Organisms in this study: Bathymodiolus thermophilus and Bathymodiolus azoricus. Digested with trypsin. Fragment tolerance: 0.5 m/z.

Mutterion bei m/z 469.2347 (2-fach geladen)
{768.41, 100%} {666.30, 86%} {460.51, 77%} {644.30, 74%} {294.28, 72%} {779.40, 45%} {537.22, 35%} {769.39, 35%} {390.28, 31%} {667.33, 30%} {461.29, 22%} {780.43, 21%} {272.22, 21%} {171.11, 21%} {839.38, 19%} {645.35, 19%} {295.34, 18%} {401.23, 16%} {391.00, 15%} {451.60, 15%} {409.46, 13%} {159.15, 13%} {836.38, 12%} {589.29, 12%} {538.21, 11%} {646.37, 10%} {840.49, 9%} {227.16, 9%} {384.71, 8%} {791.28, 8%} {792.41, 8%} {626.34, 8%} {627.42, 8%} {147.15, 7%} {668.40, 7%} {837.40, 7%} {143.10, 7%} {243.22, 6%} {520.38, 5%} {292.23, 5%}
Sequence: TGLEQDFK
Estimated confidence: 99%
Modified residues: none
Formula: C41H64N10O15
Calculated monoisotopic mass: 936.4553 Da
Explained intensity: 63%
Bond coverage: 6 of 7
Explained peaks:
mz,ion
147.15,y1
159.15,b2
272.22,b3
294.28,y2
390.28,y6++
401.23,b4
460.51,parent-H2O++
520.38,y4-NH3
537.22,y4
538.21,y4 isotope
626.34,b6-H2O
644.30,b6
645.35,b6 isotope
666.30,y5
667.33,y5 isotope
779.40,y6
780.43,y6 isotope
791.28,b7
836.38,y7
837.40,y7 isotope